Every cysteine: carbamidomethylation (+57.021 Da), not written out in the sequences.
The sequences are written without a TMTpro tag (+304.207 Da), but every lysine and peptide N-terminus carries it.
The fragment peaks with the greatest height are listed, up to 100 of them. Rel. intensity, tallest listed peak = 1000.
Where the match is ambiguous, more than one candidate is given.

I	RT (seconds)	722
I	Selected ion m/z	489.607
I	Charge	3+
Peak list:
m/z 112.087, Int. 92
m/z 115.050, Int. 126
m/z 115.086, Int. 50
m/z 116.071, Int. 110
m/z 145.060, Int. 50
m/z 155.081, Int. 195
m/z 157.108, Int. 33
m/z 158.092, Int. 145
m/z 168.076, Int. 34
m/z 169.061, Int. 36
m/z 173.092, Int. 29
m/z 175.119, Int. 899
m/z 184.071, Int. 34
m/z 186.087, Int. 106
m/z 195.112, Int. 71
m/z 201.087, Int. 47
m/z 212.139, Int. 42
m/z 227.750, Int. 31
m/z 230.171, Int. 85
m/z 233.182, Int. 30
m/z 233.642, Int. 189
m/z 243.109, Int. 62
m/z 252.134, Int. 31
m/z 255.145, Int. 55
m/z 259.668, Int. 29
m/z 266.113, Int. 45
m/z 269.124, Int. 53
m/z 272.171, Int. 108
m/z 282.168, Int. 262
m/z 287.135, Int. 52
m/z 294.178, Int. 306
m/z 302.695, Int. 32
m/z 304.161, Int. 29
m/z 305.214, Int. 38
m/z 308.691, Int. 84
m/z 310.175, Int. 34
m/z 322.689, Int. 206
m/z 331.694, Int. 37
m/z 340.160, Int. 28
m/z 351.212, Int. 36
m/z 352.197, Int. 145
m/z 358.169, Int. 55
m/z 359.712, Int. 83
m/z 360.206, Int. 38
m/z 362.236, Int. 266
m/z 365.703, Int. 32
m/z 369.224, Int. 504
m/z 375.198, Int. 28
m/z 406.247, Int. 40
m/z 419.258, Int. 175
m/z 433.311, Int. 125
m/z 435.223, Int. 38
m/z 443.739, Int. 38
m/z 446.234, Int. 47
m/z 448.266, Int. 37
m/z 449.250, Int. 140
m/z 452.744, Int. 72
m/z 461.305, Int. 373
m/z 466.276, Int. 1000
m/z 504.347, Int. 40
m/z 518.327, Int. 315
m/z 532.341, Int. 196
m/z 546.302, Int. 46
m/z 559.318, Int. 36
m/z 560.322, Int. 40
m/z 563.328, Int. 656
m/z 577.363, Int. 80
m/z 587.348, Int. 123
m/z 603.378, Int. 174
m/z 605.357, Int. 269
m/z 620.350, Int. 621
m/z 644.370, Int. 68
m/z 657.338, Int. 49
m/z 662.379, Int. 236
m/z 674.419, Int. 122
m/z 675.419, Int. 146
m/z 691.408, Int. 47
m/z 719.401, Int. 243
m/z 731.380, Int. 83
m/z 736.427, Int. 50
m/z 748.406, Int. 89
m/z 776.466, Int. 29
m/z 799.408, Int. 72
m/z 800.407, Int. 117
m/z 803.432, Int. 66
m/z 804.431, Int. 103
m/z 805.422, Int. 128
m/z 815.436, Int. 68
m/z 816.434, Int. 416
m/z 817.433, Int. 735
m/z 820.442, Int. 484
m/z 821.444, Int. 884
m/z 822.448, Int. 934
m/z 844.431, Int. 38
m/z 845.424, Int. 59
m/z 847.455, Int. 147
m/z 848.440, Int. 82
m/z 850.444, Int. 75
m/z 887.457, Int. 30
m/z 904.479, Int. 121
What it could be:
1. GVGSGGQGPPPPR	firm, 99%
Modifications: only the fixed ones
Calculated monoisotopic mass: 1465.7962 Da
Intensity explained: 54%
Backbone bonds with an ion: 12 of 12
Species: Homo sapiens
Stretches of unproven order: none
Peak identities: 112.087 = imm. R-NH3, 115.050 = int. GG, 145.060 = int. GS, 155.081 = int. GP, 157.108 = y1-H2O, 158.092 = y1-NH3, 175.119 = y1, 186.087 = int. GQ, 195.112 = int. PP, 233.642 = y4++, 243.109 = int. GGQ, 252.134 = int. GPP, 255.145 = y2-NH3, 272.171 = y2, 282.168 = y5++, 305.214 = whole tag, 340.160 = int. GQGP, 351.212 = y3-H2O, 352.197 = y3-NH3, 362.236 = b1, 369.224 = y3, 433.311 = a2, 448.266 = y4-H2O, 449.250 = y4-NH3, 461.305 = b2, 466.276 = y4, 518.327 = b3, 546.302 = y5-NH3, 563.328 = y5, 577.363 = a4, 587.348 = b4-H2O, 605.357 = b4, 620.350 = y6, 644.370 = b5-H2O, 662.379 = b5, 691.408 = a6, 719.401 = b6, 731.380 = y7-NH3, 748.406 = y7, 845.424 = y9-NH3, 847.455 = b7, 887.457 = b8-NH3, 904.479 = b8

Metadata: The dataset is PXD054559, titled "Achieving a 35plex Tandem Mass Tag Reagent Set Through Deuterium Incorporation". The sample under study is from Homo sapiens. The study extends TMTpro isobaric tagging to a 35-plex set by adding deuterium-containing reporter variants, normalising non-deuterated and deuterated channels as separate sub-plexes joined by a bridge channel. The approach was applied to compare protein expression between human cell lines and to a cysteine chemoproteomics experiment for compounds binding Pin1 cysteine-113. Experimental condition: material: cells. Cleavage enzyme: trypsin. Fragmentation: HCD.